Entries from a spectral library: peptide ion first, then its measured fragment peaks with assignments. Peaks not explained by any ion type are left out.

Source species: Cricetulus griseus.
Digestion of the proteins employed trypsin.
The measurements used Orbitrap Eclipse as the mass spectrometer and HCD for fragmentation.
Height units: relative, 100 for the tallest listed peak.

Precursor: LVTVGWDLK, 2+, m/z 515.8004
Mz 129.102 Int 33 <y1-H2O>
Mz 147.112 Int 24 <y1>
Mz 159.091 Int 32 <imm. W>
Mz 185.164 Int 100 <a2>
Mz 213.160 Int 41 <b2>
Mz 260.196 Int 24 <y2>
Mz 359.133 Int 14 <int GWD>
Mz 618.322 Int 44 <y5>
Mz 717.396 Int 13 <y6>
Mz 818.437 Int 88 <y7>
Mz 917.498 Int 14 <y8>
How sure: high, 99%

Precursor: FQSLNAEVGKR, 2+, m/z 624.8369
Mz 175.118 Int 10 <y1>
Mz 248.138 Int 3 <a2>
Mz 259.107 Int 15 <b2-NH3>
Mz 276.133 Int 37 <b2>
Mz 345.154 Int 9 <b3-H2O>
Mz 360.235 Int 7 <y3>
Mz 363.166 Int 12 <b3>
Mz 387.218 Int 2 <y7++>
Mz 458.240 Int 3 <b4-H2O>
Mz 459.304 Int 7 <y4>
Mz 478.268 Int 2 <y9-H2O++>
Mz 487.274 Int 9 <y9++>
Mz 542.297 Int 8 <y10-H2O++>
Mz 542.791 Int 13 <y10-NH3++>
Mz 551.304 Int 7 <y10++>
Mz 588.346 Int 9 <y5>
Mz 615.832 Int 7 <precursor-H2O++>
Mz 659.382 Int 14 <y6>
Mz 773.425 Int 32 <y7>
Mz 886.506 Int 20 <y8>
Mz 955.526 Int 2 <y9-H2O>
Mz 956.513 Int 7 <y9-NH3>
Mz 973.539 Int 100 <y9>
Mz 1084.572 Int 5 <y10-NH3>
Mz 1101.602 Int 3 <y10>
How sure: high, 99%

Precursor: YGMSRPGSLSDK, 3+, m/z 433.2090
Mz 136.075 Int 100 <imm. Y>
Mz 147.113 Int 33 <y1>
Mz 262.139 Int 7 <y2>
Mz 349.174 Int 7 <y3>
Mz 473.750 Int 11 <y9++>
Mz 539.268 Int 17 <y10++>
Mz 567.781 Int 68 <y11++>
How sure: high, 99%

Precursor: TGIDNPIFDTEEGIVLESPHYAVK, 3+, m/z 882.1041
Mz 230.078 Int 18 <int DN>
Mz 272.162 Int 17 <b3>
Mz 387.187 Int 31 <b4>
Mz 480.279 Int 16 <y4>
Mz 484.206 Int 24 <b5-NH3>
Mz 501.229 Int 23 <b5>
Mz 522.280 Int 19 <y9++>
Mz 714.396 Int 40 <y6>
Mz 801.424 Int 58 <y7>
Mz 841.412 Int 15 <b8-NH3>
Mz 930.469 Int 76 <y8>
Mz 967.476 Int 15 <y17++>
Mz 1043.551 Int 100 <y9>
Mz 1072.549 Int 28 <y19++>
Mz 1073.050 Int 56 <y19++ isotope>
Mz 1142.618 Int 84 <y10>
Mz 1312.726 Int 27 <y12>
Mz 1371.597 Int 15 <b13-H2O>
Mz 1372.601 Int 17 <b13-NH3>
Mz 1389.612 Int 41 <b13>
Mz 1441.763 Int 16 <y13>
Mz 1442.754 Int 17 <y13 isotope>
How sure: high, 99%